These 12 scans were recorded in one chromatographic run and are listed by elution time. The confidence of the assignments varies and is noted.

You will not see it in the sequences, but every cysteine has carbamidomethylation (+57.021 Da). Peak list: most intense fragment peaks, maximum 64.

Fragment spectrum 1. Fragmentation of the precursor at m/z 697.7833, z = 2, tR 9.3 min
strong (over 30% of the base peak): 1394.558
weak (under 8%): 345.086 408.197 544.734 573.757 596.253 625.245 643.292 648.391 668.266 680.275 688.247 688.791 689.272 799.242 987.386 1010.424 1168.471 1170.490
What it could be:
* RTQPCTY[Phospho]CTK | 45%
* RTQPCT[Phospho]YCTK | 10%
* another sequence or form | 45%
Positional isomers that this scan does not fully resolve.
Fragment ions for the leading candidate:
y3 408.197
b5 643.292
b7 987.386
parent-H2O++ 688.791
parent-NH3++ 689.272
parent 1394.558

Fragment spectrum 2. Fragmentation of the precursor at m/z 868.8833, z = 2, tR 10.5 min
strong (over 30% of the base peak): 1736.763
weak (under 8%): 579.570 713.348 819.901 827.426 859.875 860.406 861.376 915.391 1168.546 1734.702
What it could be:
* RVNNGNTAPEDSS[Phospho]PAK | 45%
* RVNNGNTAPEDS[Phospho]SPAK | 15%
* another sequence or form | 40%
Positional isomers that this scan does not fully resolve.
Fragment ions for the leading candidate:
b8 827.426
b11 1168.546
parent-H3PO4++ 819.901
parent-H2O++ 859.875
parent 1736.763

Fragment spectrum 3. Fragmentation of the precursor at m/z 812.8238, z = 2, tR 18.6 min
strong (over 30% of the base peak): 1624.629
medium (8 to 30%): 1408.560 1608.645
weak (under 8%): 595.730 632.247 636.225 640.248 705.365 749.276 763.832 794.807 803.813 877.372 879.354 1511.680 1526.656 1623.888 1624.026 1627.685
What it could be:
* TDFGPDDDTY[Phospho]RSR | 40%
* TDFGPDDDTYRS[Phospho]R | 15%
* another sequence or form | 45%
Positional isomers that this scan does not fully resolve.
Fragment ions for the leading candidate:
y6 877.372
y11 1408.560
parent-H3PO4++ 763.832
parent-H2O++ 803.813
parent 1624.629

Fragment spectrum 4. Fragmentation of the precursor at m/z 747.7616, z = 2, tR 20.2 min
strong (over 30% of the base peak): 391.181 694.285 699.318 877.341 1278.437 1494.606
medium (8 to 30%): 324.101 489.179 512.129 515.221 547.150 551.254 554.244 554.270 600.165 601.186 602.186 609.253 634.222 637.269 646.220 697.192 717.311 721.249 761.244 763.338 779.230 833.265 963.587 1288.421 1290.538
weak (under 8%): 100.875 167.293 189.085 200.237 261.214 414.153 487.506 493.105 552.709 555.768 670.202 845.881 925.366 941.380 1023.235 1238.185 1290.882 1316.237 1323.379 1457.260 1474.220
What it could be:
* ESSY[Phospho]ACYYDEK | 80%
* ESS[Phospho]YACYYDEK | 10%
* ES[Phospho]SYACYYDEK | 5%
Positional isomers that this scan does not fully resolve.
Fragment ions for the leading candidate:
y3 391.181
y4 554.244
y5 717.311
y6 877.341
y9 1278.437
b4 547.150
b5-H2O 600.165
a2 189.085

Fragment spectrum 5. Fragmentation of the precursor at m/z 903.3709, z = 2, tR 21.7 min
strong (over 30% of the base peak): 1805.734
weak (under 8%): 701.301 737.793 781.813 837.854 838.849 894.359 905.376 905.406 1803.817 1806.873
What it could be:
* MISSGHELTTDY[Phospho]DEK | 35%
* MISS[Phospho]GHELTTDYDEK | 10%
* MISSGHELTT[Phospho]DYDEK | 5%
* MISSGHELT[Phospho]TDYDEK | 5%
* another sequence or form | 45%
Positional isomers that this scan does not fully resolve.
Fragment ions for the leading candidate:
y12++ 737.793
y14++ 837.854
parent-H2O++ 894.359
parent 1805.734

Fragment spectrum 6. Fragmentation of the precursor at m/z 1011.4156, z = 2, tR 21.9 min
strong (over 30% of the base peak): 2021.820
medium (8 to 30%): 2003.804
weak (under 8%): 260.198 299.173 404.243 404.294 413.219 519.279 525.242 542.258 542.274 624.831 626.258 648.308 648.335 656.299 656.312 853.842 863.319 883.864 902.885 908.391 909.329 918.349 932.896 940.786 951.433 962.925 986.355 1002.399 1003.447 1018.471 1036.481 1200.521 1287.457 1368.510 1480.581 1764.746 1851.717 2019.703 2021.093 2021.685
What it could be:
* AVQNENSY[Phospho]QMEEDGSLK | 95%
* AVQNENS[Phospho]YQMEEDGSLK | 5%
Positional isomers that this scan does not fully resolve.
Fragment ions for the leading candidate:
y2 260.198
y4 404.243
y5 519.279
y6 648.308
y8 908.391
y9 1036.481
y12 1480.581
y15 1851.717
b3 299.173
b4 413.219
b5 542.258
b6 656.299
b8 986.355
y9-H2O 1018.471
parent-H2O++ 1002.399
parent 2021.820

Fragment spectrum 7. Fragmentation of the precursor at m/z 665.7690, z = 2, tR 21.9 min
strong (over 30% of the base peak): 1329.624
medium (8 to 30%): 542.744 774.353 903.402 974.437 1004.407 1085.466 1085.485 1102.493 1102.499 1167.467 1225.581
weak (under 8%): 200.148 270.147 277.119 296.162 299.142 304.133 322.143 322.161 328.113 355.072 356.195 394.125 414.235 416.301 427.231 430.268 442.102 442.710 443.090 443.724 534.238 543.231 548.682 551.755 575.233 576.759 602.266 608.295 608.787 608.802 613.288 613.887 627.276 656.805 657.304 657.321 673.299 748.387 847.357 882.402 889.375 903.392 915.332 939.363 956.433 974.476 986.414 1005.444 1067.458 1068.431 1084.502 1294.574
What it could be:
* YYDDTY[Phospho]PSVK | 99%
Fragment ions:
y4 430.268
y5 673.299
y6 774.353
y7 889.375
y8 1004.407
y9 1167.467
y9-H2O++ 575.233
a2 299.142

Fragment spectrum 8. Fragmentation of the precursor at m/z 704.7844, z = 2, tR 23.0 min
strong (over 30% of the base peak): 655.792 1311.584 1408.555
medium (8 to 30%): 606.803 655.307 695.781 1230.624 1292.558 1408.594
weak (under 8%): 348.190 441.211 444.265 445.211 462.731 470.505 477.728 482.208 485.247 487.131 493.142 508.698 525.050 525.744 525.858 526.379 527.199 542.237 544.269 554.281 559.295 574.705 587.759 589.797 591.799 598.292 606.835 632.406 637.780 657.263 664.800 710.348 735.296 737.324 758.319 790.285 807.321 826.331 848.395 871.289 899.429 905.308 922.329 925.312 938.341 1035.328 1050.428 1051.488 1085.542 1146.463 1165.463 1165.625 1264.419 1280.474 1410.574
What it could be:
* FLSHS[Phospho]T[Phospho]DSLNK | 55%
* FLSHS[Phospho]TDS[Phospho]LNK | 35%
* FLSHST[Phospho]DS[Phospho]LNK | 10%
Positional isomers that this scan does not fully resolve.
Fragment ions for the leading candidate:
b3 348.190
b4 485.247
b8 1035.328
b9++ 574.705
y7-H3PO4 826.331
y8-H3PO4++ 482.208
b5-H3PO4 554.281
b6-H3PO4 735.296
b9-H3PO4 1050.428
parent-H3PO4++ 655.792
parent-H2O++ 695.781
parent 1408.555

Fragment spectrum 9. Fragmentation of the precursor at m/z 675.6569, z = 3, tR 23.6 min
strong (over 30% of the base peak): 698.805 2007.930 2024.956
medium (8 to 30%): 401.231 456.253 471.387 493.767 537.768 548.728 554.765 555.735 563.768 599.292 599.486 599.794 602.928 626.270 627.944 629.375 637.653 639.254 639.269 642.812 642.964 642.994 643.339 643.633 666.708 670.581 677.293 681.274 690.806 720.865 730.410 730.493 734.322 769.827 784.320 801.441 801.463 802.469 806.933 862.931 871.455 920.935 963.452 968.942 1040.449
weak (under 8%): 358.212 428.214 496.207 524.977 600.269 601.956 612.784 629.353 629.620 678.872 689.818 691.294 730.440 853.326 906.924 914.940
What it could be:
* VSES[Phospho]EGKLEGQATAVTPNK | 55%
* VS[Phospho]ESEGKLEGQATAVTPNK | 40%
Positional isomers that this scan does not fully resolve.
Fragment ions for the leading candidate:
y3 358.212
y6 629.353
y7 730.410
y8 801.441
y8++ 401.231
y10++ 493.767
y13++ 678.872
y18++ 963.452
b10++ 548.728
b13++ 698.805
b14++ 734.322
y9-H2O++ 456.253
b11-H3PO4++ 563.768
b12-H3PO4++ 599.292
b12-H2O++ 639.269
parent-H3PO4+++ 642.994
parent 2024.956
internal-LEGQ 428.214

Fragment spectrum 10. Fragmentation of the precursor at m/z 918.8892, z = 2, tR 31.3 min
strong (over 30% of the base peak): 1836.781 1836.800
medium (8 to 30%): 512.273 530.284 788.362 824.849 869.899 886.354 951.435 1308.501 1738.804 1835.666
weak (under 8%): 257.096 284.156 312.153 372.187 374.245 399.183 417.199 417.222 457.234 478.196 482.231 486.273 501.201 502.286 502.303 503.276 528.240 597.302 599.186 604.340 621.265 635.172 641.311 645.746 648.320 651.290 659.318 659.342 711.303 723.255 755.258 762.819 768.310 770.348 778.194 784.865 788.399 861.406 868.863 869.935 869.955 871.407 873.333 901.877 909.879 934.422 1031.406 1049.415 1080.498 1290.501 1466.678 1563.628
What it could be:
* TSLDIEEYS[Phospho]DTEVQK | 85%
* TSLDIEEYSDT[Phospho]EVQK | 15%
Positional isomers that this scan does not fully resolve.
Fragment ions for the leading candidate:
y3 374.245
y4 503.276
y5 604.340
y7 886.354
y8 1049.415
y12++ 768.310
y13++ 824.849
b4 417.199
b5 530.284
b6 659.318
b7 788.362
b8 951.435
y8-H2O 1031.406
y9-H3PO4 1080.498
y10-NH3 1290.501
y10-NH3++ 645.746
b3-H2O 284.156
b4-H2O 399.183
b5-H2O 512.273
b6-H2O 641.311
b7-H2O 770.348
a5 502.286
parent-H3PO4++ 869.899
parent-H2O++ 909.879
parent 1836.781

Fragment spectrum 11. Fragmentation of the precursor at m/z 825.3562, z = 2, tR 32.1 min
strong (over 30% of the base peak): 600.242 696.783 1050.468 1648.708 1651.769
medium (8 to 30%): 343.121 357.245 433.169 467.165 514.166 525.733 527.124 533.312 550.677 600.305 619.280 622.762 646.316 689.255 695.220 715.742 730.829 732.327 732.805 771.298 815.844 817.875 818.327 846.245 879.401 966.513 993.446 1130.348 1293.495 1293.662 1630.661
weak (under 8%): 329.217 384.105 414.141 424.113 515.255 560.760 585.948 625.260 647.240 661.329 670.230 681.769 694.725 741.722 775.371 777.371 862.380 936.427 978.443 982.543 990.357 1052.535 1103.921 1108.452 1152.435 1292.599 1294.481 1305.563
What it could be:
* SVAVY[Phospho]GGGSMWEQAK | 99%
Fragment ions:
y5 661.329
y7 879.401
y8 936.427
y9 993.446
y10 1050.468
y10++ 525.733
y11 1293.495
y12++ 696.783
b5 600.242
b8 771.298
y7-NH3 862.380
internal-AVY[Phospho] 414.141

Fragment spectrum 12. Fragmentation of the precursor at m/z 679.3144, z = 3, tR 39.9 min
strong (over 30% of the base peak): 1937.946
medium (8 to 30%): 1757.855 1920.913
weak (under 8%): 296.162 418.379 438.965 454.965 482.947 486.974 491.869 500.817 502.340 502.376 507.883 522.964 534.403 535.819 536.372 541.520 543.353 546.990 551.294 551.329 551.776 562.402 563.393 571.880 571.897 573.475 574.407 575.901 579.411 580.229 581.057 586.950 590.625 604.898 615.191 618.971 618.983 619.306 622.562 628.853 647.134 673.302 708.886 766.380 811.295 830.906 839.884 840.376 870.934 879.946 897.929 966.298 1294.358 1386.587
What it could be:
* T[Phospho]PPEDCEGPFRPAEILK | 90%
Fragment ions:
y9++ 535.819
y11++ 628.853
y13++ 766.380
y14++ 830.906
y15 1757.855
y16+++ 618.971
b8 966.298
y15-NH3++ 870.934
b7-H3PO4 811.295
b15-H3PO4++ 839.884
parent-H2O+++ 673.302
y16+++ iso1 619.306

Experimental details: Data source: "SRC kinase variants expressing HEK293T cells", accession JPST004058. Origin (species): Homo sapiens. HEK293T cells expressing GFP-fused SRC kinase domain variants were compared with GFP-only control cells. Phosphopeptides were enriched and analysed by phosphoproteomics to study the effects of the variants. Conditions of this sample: strain: HEK293T; material: cell lysate; extract: TiO2 phosphopeptide enrichment. Digestion of the proteins employed trypsin.